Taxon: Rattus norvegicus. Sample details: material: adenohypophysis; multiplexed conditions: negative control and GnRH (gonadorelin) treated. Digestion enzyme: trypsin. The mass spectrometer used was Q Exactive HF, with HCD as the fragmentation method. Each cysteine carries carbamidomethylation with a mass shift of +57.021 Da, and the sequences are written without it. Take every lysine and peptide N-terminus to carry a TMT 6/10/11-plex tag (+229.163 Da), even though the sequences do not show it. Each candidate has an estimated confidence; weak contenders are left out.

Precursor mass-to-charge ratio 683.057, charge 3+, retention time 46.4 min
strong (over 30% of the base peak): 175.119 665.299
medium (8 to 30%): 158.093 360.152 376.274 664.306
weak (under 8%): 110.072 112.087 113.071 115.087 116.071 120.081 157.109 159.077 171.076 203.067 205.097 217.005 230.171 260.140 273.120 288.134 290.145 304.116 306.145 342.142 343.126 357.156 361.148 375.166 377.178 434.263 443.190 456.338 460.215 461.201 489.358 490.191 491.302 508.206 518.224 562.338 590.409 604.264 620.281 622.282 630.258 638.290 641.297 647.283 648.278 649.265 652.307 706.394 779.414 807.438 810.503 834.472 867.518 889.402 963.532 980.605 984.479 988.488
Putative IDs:
  ILPEQGLM[Oxidation]LTGSADK | high, 90%
Elemental formula: C84[13C]8H157N19[15N]2O28S
Calculated monoisotopic mass: 2046.1437 Da
Explained intensity: 9%
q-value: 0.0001
Fragment annotation:
230.171: intact tag
376.274: y1
456.338: b2
491.302: y2
562.338: y3
706.394: y5
807.438: y6
810.503: b5
867.518: b6
980.605: b7